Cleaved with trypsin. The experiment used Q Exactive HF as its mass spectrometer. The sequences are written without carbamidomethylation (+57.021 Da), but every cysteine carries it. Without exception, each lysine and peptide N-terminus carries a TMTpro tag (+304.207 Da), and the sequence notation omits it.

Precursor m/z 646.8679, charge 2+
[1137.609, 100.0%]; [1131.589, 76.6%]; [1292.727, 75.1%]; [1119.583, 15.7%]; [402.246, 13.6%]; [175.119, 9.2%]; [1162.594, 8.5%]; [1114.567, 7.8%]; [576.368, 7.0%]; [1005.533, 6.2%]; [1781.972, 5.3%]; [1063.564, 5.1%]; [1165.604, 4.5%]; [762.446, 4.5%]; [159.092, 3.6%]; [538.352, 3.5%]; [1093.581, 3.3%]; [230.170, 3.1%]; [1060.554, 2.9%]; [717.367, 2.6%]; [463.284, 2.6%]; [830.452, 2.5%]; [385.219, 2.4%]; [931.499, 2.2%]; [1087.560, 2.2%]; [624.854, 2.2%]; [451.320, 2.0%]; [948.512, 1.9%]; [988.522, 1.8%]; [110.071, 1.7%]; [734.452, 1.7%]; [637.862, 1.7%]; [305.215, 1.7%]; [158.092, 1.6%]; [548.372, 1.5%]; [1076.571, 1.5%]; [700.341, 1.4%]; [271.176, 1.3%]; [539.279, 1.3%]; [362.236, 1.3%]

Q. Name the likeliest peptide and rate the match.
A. GTLWEGGIR
Est. probability: 0.99
Also possible: none found

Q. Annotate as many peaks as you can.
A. 1292.727: p; 402.246: y4; 175.119: y1; 576.368: b3; 1005.533: b7; 762.446: b4; 159.092: Imm-W; 717.367: y6; 463.284: b2; 830.452: y7; 385.219: y4-NH3; 931.499: y8; 948.512: b6; 734.452: a4; 637.862: p-H2O++; 305.215: intact tag; 158.092: y1-NH3; 548.372: a3; 700.341: y6-NH3; 271.176: y2-NH3; 362.236: b1

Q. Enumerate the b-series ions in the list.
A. b1, b2, b3, b4, b6 and b7.

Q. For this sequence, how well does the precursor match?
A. The expected m/z is 646.8677, making the error +0.2 ppm.

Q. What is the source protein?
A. Arylsulfatase B (Arsb, P50430), residues 314 to 322.